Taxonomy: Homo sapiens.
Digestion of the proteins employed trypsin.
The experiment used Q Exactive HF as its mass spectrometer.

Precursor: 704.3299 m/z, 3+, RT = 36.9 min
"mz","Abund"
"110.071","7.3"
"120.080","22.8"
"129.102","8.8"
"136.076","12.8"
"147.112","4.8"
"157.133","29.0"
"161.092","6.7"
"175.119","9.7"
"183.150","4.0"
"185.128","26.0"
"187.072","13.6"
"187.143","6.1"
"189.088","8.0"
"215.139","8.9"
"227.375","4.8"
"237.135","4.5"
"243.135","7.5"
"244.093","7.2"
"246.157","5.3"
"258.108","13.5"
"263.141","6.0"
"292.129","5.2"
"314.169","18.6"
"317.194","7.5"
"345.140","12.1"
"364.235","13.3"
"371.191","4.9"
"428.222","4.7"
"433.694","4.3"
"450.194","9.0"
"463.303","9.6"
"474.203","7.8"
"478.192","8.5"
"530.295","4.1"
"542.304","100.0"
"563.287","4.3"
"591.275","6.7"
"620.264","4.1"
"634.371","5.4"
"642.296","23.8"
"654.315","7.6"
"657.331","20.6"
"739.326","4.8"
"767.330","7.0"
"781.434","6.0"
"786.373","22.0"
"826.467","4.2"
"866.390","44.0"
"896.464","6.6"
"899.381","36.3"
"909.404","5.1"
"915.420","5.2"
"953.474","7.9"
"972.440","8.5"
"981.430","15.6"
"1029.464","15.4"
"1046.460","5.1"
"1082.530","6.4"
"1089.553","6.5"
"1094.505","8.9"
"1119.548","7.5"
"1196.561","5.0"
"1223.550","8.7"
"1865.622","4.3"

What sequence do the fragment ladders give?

Charge 3+ and m/z 704.3299 put the neutral mass of the precursor at 2109.968 Da.

The y series goes from the C-terminus, and its starting value is water plus a proton (19.018):
y1 175.119: +156.101 = R
y2 246.157: +71.038 = A
y3 317.194: +71.037 = A
y5 542.304: +225.110 = a gap that may be P + Q (this step gives no order)
y6 657.331: +115.027 = D
y7 786.373: +129.042 = E
y8 915.420: +129.047 = E
y9 972.440: +57.020 = G
y10 1029.464: +57.024 = G
Step from the last y ion to MH+: 1081.51 = residues left unassigned

b series from the N-terminal end, starting value H+ (1.007):
b 364.235: +363.228 = residues left unassigned
b 463.303: +99.068 = V
b 634.371: +171.068 = a gap that may be G + N (this step gives no order)
b 781.434: +147.063 = F
b 896.464: +115.030 = a mass that would fit D
b 953.474: +57.010 = G
b 1082.530: +129.056 = E
b 1196.561: +114.031 = a mass that would fit N, or G + G

These steps get as far as [gap 363.228]V[gap 171.068]F[gap 115.030]GEGGEED[gap 225.110]AAR, leaving the gaps open.

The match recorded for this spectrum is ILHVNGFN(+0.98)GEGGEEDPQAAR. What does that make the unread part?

ILH weighs 363.227, for the gap of 363.228.
NG weighs 171.064, for the gap of 171.068.
N(+0.98) weighs 115.027, for the gap of 115.030.
PQ weighs 225.111, for the gap of 225.110.
Its calculated mass is 2109.972 Da, and the precursor gives 2109.968.

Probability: 98%
Peak labels: 110.07 immonium H, 120.08 immonium F, 175.12 y1, 187.07 GE internal, 237.14 HV internal, 244.09 GEG internal, 246.16 y2, 263.14 y5-NH3²⁺, 317.19 y3, 364.24 b3, 428.22 y4-NH3, 463.30 b4, 542.30 y5, 634.37 b6, 654.32 b13-H2O²⁺, 657.33 y6, 739.33 y14²⁺, 781.43 b7, 786.37 y7, 896.46 b8, 915.42 y8, 953.47 b9, 972.44 y9, 1029.46 y10, 1082.53 b10, 1196.56 b12